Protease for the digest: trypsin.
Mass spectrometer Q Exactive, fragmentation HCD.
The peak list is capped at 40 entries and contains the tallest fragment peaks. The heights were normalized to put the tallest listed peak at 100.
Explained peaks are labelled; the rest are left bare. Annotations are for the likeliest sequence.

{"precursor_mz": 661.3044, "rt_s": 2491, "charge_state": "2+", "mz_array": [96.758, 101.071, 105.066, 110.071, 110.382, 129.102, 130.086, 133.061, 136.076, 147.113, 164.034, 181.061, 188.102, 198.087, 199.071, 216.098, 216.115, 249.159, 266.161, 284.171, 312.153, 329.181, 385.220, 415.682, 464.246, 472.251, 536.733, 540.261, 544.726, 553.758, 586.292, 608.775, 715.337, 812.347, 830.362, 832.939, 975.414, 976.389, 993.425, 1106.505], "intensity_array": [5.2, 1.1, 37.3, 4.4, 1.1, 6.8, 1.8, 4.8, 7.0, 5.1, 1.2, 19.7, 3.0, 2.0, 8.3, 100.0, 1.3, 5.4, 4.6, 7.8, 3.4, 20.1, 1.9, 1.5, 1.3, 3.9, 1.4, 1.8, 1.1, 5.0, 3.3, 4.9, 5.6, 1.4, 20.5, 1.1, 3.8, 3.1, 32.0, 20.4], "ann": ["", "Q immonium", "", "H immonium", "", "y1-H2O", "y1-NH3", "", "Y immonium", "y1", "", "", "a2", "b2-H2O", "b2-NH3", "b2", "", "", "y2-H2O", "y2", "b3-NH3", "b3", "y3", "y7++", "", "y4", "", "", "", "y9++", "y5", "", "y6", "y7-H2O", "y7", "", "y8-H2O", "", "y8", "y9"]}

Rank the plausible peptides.
SQLYDENSTHK (prob. 99%)